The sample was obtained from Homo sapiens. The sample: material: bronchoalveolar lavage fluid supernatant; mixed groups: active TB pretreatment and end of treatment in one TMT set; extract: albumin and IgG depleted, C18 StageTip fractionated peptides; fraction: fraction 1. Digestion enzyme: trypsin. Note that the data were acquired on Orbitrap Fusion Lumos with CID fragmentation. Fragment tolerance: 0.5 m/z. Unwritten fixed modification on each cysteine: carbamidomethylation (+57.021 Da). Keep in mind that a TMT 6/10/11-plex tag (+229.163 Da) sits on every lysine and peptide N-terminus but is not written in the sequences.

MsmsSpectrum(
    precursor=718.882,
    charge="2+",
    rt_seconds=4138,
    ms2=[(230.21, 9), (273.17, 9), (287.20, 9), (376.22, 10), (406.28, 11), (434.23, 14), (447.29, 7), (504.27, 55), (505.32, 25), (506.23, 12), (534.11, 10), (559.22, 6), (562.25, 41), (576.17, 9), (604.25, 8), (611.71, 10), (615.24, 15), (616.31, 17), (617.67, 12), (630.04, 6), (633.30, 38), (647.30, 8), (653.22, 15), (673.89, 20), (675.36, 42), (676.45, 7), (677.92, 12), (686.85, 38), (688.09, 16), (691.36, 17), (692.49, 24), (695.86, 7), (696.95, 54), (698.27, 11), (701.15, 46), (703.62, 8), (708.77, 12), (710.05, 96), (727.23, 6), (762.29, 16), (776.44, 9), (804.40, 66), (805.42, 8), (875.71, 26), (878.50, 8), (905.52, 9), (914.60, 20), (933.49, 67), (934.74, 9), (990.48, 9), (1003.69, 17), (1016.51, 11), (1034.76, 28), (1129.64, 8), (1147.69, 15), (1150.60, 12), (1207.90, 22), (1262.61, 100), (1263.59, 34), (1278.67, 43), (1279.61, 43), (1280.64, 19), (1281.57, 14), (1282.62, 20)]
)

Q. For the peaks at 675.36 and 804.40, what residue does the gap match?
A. The gap is 129.04, which matches glutamate (E), residue mass 129.04.

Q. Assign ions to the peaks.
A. 504.27 is y4 | 633.30 is y5 | 762.29 is y6 | 1150.60 is y9 | 287.20 is b1 | 434.23 is b2 | 562.25 is b3 | 675.36 is b4 | 804.40 is b5 | 933.49 is b6 | 1147.69 is b8 | 1262.61 is b9 | 616.31 is y5-NH3 | 1016.51 is b7-H2O | 1129.64 is b8-H2O | 406.28 is a2 | 776.44 is a5 | 905.52 is a6 | 710.05 is p-H2O²⁺ | 505.32 is y4 13C | 676.45 is b4 13C | 805.42 is b5 13C | 1263.59 is b9 13C

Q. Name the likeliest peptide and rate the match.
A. {"GFQIEETIDR": "very high"}

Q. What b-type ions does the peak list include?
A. b1, b2, b3, b4, b5, b6, b8 and b9.